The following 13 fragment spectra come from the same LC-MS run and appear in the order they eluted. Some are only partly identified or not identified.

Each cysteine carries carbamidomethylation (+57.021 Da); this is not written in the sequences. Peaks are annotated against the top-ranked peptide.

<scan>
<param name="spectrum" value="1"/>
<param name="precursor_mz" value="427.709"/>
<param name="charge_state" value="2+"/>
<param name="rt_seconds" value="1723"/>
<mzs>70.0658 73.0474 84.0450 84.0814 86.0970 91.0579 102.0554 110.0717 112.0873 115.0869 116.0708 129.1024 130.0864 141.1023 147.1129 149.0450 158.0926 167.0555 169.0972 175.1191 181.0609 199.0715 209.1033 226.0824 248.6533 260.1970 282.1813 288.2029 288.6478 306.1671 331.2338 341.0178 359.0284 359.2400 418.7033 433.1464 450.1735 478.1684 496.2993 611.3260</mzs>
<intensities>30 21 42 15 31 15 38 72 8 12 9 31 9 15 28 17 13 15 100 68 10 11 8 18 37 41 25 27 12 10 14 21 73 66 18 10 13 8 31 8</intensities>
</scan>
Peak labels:
y1: 175.1191
y2: 288.2029
y3: 359.2400
y4: 496.2993
y4^2: 248.6533
y5: 611.3260
y5^2: 306.1671
y1-NH3: 158.0926
b2-H2O: 226.0824
b4-H2O: 478.1684
a1: 102.0554
p-H2O^2: 418.7033
internal HA: 209.1033
imm(E-H2O): 84.0450
imm(L/I): 86.0970
imm(H): 110.0717
imm(R-NH3): 112.0873
First choice: ENDHALR [99%]
Backbone bonds with an ion: 5 of 6

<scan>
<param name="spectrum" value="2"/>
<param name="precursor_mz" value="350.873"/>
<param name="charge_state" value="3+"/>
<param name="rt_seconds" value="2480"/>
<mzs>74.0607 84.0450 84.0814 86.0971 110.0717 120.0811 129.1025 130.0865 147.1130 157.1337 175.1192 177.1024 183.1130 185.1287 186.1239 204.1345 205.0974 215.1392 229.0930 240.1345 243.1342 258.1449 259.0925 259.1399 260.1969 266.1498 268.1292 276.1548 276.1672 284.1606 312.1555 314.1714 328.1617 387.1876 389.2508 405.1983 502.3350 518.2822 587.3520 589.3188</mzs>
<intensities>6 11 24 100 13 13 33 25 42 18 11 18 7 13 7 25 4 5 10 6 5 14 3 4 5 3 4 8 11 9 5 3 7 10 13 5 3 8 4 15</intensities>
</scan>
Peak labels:
y1: 147.1130
y1^2: 74.0607
y2: 204.1345
y1-H2O: 129.1025
y1-NH3: 130.0865
y2-H2O: 186.1239
internal NGG: 229.0930
imm(Q-NH3): 84.0450
imm(K-NH3): 84.0814
imm(L/I): 86.0971
imm(H): 110.0717
First choice: QVVVHINGGK [35%]; TLLYAINGGK isolated at M+1 [10%]
More than one peptide fits the precursor and some of the fragments.

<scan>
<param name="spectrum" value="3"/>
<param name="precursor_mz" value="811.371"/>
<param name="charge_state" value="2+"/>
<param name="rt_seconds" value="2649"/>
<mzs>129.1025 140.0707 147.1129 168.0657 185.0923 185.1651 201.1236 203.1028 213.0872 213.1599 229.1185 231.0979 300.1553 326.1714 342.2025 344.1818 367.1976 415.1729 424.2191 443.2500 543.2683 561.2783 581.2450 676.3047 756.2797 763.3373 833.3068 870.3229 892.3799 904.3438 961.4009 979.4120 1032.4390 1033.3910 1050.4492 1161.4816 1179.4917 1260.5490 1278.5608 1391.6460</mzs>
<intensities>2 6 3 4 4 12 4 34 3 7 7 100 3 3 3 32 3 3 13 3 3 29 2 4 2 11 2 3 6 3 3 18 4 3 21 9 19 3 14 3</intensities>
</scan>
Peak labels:
y1: 147.1129
y3: 367.1976
y4: 424.2191
y5: 561.2783
y6: 676.3047
y7: 763.3373
y8: 892.3799
y9: 979.4120
y10: 1050.4492
y11: 1179.4917
y12: 1278.5608
y13: 1391.6460
b2: 231.0979
b3: 344.1818
b4: 443.2500
y1-H2O: 129.1025
y9-H2O: 961.4009
y10-H2O: 1032.4390
y11-H2O: 1161.4816
y11-H2O^2: 581.2450
y12-H2O: 1260.5490
b2-H2O: 213.0872
b3-H2O: 326.1714
a2: 203.1028
internal IV-CO: 185.1651
internal VE-CO: 201.1236
internal IV: 213.1599
internal VE: 229.1185
internal VEA: 300.1553
internal EIV: 342.2025
internal HGGY: 415.1729
First choice: TEIVEASESDHGGYK [99%]
Backbone bonds with an ion: 12 of 14

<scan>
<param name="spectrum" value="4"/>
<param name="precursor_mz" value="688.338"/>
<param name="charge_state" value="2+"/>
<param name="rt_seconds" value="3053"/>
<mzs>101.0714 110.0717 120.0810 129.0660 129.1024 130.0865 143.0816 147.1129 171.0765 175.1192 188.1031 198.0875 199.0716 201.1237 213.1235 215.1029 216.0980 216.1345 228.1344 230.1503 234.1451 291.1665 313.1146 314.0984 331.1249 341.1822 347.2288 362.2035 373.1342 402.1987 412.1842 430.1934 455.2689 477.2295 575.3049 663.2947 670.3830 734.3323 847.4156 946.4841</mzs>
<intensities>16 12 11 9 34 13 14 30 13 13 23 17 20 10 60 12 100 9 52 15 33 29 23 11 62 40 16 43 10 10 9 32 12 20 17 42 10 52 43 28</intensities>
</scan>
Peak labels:
y1: 147.1129
y2: 234.1451
y3: 291.1665
y4: 362.2035
y5: 477.2295
y7: 663.2947
y8: 734.3323
y9: 847.4156
y10: 946.4841
b2: 216.0980
b3: 331.1249
b4: 430.1934
y1-H2O: 129.1024
y1-NH3: 130.0865
y2-H2O: 216.1345
b2-H2O: 198.0875
b2-NH3: 199.0716
b3-H2O: 313.1146
b3-NH3: 314.0984
b4-H2O: 412.1842
a2: 188.1031
a4: 402.1987
internal AG-CO: 101.0714
internal AG: 129.0660
internal DV: 215.1029
internal AGED: 373.1342
First choice: NTDVVIAGEDAGSK [99%]
Backbone bonds with an ion: 11 of 13

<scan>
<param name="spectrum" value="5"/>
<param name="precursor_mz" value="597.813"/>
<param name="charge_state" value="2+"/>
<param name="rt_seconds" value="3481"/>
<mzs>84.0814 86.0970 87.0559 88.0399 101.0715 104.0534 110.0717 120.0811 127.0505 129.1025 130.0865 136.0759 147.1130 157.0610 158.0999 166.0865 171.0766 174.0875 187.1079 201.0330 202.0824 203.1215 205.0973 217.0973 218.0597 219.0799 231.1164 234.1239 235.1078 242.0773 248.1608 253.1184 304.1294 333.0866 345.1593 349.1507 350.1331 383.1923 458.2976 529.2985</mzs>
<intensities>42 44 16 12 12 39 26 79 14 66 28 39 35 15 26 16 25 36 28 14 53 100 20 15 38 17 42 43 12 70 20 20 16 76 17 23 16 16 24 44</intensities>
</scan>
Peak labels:
y1: 147.1130
y5: 529.2985
y1-H2O: 129.1025
y1-NH3: 130.0865
a1: 87.0559
a2: 234.1239
internal PGLD: 383.1923
imm(K-NH3): 84.0814
imm(L/I): 86.0970
imm(D): 88.0399
imm(F): 120.0811
First choice: NFFEKPGLDK [60%]

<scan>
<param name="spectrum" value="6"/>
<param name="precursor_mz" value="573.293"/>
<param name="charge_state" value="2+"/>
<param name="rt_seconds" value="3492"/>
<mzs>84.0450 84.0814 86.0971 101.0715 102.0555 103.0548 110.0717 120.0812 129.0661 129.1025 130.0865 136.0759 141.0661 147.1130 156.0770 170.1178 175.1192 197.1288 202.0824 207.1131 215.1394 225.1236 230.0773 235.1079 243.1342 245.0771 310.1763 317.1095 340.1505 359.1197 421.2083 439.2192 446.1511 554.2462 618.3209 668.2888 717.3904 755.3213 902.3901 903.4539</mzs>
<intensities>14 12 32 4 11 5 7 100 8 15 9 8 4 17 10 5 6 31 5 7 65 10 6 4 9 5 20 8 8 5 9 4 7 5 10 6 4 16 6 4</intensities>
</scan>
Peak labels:
y1: 175.1192
y5: 618.3209
y6: 717.3904
y8: 903.4539
b2: 243.1342
b2-H2O: 225.1236
b3-H2O: 340.1505
a1: 102.0555
a2: 215.1394
imm(E-H2O): 84.0450
imm(L/I): 86.0971
First choice: EIDAVLNSER [90%]
Backbone bonds with an ion: 4 of 9

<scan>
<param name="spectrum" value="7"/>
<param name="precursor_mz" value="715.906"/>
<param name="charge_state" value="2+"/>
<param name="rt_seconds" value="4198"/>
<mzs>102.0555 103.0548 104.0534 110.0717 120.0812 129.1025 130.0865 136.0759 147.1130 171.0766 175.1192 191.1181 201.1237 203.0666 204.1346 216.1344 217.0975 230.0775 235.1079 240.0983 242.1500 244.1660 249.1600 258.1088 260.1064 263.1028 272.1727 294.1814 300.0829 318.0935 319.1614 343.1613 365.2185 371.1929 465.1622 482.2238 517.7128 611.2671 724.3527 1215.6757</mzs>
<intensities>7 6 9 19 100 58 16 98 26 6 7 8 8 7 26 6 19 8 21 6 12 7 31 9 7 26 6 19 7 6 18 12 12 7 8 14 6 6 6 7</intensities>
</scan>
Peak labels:
y1: 175.1192
y2: 272.1727
y10: 1215.6757
b2: 216.1344
imm(E): 102.0555
imm(F): 120.0812
First choice: SKFDEQIIVVPR [90%]
Backbone bonds with an ion: 3 of 11

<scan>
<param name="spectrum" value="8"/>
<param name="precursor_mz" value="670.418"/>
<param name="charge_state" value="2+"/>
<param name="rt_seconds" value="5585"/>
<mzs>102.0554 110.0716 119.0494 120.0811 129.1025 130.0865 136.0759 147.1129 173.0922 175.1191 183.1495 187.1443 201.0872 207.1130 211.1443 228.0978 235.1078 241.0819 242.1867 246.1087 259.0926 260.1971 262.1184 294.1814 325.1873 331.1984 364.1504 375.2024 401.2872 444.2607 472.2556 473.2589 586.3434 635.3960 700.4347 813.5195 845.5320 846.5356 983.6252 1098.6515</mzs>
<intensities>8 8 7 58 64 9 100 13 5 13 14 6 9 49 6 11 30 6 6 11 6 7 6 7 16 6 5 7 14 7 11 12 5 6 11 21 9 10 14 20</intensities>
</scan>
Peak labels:
y1: 175.1191
y3: 401.2872
y6: 700.4347
y7: 813.5195
y9: 983.6252
y10: 1098.6515
b2: 242.1867
First choice: LKDGILAIDLLR [99%]
Backbone bonds with an ion: 6 of 11

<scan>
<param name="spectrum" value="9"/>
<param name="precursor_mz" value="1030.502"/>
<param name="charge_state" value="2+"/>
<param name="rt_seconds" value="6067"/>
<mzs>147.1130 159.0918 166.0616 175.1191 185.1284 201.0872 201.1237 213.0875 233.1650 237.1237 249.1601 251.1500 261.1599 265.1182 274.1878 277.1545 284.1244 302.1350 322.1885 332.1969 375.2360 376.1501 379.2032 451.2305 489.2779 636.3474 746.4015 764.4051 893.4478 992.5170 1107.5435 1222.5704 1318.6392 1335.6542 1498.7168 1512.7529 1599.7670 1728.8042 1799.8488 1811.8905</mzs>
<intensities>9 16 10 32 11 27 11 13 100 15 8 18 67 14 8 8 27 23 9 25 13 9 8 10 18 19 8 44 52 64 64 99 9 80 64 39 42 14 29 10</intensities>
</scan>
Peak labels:
y1: 175.1191
y2: 274.1878
y3: 375.2360
y4: 489.2779
y5: 636.3474
y6: 764.4051
y7: 893.4478
y8: 992.5170
y9: 1107.5435
y10: 1222.5704
y11: 1335.6542
y12: 1498.7168
y13: 1599.7670
y14: 1728.8042
y15: 1799.8488
b2: 261.1599
b3: 332.1969
y6-H2O: 746.4015
y11-NH3: 1318.6392
a2: 233.1650
internal IA: 185.1284
internal AE: 201.0872
internal TV: 201.1237
internal TY-CO: 237.1237
internal YL-CO: 249.1601
internal TY: 265.1182
internal YL: 277.1545
internal AET-H2O: 284.1244
internal AET: 302.1350
First choice: FIAETYLDDVEQFNTVR [99%]
Backbone bonds with an ion: 15 of 16

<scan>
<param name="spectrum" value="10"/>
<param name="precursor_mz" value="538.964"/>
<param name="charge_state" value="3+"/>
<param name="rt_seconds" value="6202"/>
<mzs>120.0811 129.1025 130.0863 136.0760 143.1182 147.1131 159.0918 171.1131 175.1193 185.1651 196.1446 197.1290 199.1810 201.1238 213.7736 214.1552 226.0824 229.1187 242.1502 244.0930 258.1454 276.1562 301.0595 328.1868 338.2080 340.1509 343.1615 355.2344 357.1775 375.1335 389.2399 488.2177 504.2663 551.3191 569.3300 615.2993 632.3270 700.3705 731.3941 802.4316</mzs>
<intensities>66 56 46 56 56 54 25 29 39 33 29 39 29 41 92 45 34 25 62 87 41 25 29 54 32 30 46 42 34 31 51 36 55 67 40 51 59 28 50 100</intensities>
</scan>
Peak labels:
y1: 147.1131
y2: 276.1562
y3: 389.2399
y4: 504.2663
y5: 632.3270
y6: 731.3941
y7: 802.4316
b2: 242.1502
b3: 355.2344
b5: 569.3300
b6: 700.3705
y1-H2O: 129.1025
y1-NH3: 130.0863
y2-H2O: 258.1454
y5-NH3: 615.2993
b3-NH3: 338.2080
b5-H2O: 551.3191
a2: 214.1552
internal AV-CO: 143.1182
internal AV: 171.1131
internal DL-CO: 201.1238
internal DL: 229.1187
internal QD: 244.0930
internal LVD: 328.1868
internal VQD: 343.1615
internal QDL: 357.1775
First choice: QLLVDMIAVQDLEK [99%]
Backbone bonds with an ion: 11 of 13

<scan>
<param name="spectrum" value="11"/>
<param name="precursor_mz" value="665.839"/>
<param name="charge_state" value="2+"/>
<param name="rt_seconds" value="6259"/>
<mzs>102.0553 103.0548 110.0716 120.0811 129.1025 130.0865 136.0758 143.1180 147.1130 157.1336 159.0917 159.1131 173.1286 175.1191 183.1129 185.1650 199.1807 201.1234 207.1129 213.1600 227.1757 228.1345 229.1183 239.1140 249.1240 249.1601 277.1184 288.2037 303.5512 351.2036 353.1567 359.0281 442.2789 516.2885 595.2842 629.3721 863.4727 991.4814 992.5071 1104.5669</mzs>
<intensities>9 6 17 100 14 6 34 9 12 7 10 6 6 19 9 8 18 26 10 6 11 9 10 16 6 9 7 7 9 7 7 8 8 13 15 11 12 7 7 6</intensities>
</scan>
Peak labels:
y1: 147.1130
y3: 351.2036
b2: 229.1183
y1-H2O: 129.1025
y1-NH3: 130.0865
a1: 102.0553
a2: 201.1234
imm(F): 120.0811
First choice: EVIAGFDFTFGK [90%]
Backbone bonds with an ion: 3 of 11

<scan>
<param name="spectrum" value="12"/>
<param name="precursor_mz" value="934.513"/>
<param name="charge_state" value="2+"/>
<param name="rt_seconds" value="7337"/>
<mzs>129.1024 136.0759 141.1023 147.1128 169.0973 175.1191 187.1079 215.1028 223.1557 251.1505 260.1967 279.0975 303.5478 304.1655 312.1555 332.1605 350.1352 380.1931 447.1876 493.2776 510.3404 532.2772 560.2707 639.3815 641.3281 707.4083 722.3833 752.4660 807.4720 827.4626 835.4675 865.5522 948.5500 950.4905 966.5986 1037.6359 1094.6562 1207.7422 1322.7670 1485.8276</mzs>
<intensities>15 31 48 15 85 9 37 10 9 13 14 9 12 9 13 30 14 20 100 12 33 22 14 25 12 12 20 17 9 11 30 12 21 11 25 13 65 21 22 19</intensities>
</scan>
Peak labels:
y1: 147.1128
y2: 260.1967
y4: 510.3404
y5: 639.3815
y6: 752.4660
y7: 865.5522
y8: 966.5986
y9: 1037.6359
y10: 1094.6562
y11: 1207.7422
y12: 1322.7670
y13: 1485.8276
y15^2: 827.4626
b2: 215.1028
b3: 312.1555
y1-H2O: 129.1024
a2: 187.1079
internal PA-CO: 141.1023
internal PA: 169.0973
internal HI-CO: 223.1557
internal HI: 251.1505
internal YD: 279.0975
internal PAY: 332.1605
internal AYD: 350.1352
internal IEH: 380.1931
internal PAYD: 447.1876
internal LIEH: 493.2776
internal PAYDL: 560.2707
imm(Y): 136.0759
First choice: DVPAYDLGATLIEHIIK [99%]
Backbone bonds with an ion: 14 of 16

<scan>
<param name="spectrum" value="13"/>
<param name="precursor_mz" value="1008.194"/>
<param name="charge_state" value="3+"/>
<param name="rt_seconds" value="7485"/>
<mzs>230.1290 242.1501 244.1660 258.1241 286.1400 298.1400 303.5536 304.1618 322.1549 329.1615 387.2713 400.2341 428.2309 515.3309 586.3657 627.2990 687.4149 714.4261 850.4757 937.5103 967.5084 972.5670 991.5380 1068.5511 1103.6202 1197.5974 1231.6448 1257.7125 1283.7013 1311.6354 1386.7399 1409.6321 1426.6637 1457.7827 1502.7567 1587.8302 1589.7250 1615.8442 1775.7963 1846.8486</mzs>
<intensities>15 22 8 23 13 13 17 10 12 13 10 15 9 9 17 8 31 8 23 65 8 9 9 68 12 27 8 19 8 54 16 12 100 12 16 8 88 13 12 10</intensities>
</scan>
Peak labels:
y5: 627.2990
y8: 967.5084
b13: 1283.7013
First choice: SPLLLGVGEGFNVIASDALAMLQVTSEYK [60%]
Probable co-eluting peptide: VAAWYDNEMSYTAQLVR [z=2] - b3 242.1501, y3 387.2713, b4 428.2309, y4 515.3309, y5 586.3657, y6 687.4149, y7 850.4757, y8 937.5103, y9 1068.5511, y10 1197.5974, y11 1311.6354, y12 1426.6637, y13 1589.7250, y14 1775.7963, y15 1846.8486

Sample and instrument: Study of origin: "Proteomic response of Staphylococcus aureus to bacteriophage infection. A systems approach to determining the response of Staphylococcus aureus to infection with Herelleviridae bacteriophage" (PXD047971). The sample was prepared from Staphylococcus aureus. Experimental condition: strain: SA191REV (sequence type 239); material: cells; medium: LB. The digestion used trypsin. Instrument of acquisition: Q Exactive HF.